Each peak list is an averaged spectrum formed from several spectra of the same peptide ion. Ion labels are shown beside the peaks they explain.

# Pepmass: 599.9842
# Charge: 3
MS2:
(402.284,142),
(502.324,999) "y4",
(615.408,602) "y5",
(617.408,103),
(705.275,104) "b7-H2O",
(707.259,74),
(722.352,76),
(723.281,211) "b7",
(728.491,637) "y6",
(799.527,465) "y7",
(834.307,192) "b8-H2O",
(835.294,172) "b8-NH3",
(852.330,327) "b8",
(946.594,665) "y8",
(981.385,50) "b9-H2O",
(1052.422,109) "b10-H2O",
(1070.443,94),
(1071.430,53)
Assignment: SETSGNFEFALLTILR (prob. 0.90)
Modifications: none
Monoisotopic mass: 1796.9309 Da
Intensity explained: 89%
Bond coverage: 6 of 15
Order not shown by the fragments: S1-F7, T13-R16

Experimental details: The analysed material came from Zea mays. Frag. method: CID.